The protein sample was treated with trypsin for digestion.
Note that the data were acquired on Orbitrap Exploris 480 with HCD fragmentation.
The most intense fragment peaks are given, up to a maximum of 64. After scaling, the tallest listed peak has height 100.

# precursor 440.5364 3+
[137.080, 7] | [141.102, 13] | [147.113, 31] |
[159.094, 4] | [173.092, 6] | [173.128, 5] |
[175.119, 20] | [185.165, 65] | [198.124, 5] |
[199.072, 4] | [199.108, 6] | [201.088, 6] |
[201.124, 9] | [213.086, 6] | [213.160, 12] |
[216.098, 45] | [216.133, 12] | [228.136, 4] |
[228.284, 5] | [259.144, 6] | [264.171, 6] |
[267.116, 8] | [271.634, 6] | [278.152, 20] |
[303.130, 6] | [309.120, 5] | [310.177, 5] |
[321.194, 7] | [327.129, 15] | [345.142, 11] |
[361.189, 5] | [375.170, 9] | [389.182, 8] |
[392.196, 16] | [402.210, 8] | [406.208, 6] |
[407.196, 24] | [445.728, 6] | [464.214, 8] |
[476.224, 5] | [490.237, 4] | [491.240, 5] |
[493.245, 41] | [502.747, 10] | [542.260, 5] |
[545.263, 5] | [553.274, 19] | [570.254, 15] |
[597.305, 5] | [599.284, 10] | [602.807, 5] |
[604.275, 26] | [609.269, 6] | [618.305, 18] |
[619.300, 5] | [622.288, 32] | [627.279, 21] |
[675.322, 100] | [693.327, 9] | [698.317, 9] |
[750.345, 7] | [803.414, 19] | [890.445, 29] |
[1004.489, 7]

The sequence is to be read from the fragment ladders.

Precursor m/z 440.5364 at 3+ works out to 1318.587 Da neutral mass.

y fragments, read from the C-terminus, starting with one water and one proton (19.018):
y1 147.113: +128.095 = K
y2 278.152: +131.039 = M
y3 392.196: +114.044 = N
y4 493.245: +101.049 = T
y5 622.288: +129.043 = E
y6 693.327: +71.039 = A
y7 750.345: +57.018 = G
Last y -> MH+ (whole peptide): 569.25 = an unread stretch

Starting from a proton (1.007), the b series reads from the N-terminus:
b? 407.196: +406.189 = an unread stretch
b? 570.254: +163.058 = Y
b? 627.279: +57.025 = G
b? 698.317: +71.038 = A

Together the steps give <406.189>YGAETNMK, with each open stretch written as its mass.

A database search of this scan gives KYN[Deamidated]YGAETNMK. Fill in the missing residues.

KYN[Deamidated] weighs 406.185, for the gap of 406.189.
Its calculated mass is 1318.586 Da, and the precursor gives 1318.587.

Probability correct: 95%
Ion assignments: {"y1": 147.113, "y2": 278.152, "y3": 392.196, "y4": 493.245, "y5": 622.288, "y6": 693.327, "y7": 750.345, "b3": 407.196, "b4": 570.254, "b5": 627.279, "b6": 698.317, "y3-17": 375.170, "y4-17": 476.224, "y5-18": 604.275, "y5-17^2+": 303.130, "y6-18": 675.322, "b3-18": 389.182, "b5-18": 609.269, "a2": 264.171, "a4": 542.260, "a5": 599.284, "int. AE-28": 173.092, "int. AE": 201.088, "int. TN": 216.098, "int. ETN-18": 327.129, "int. ETN": 345.142}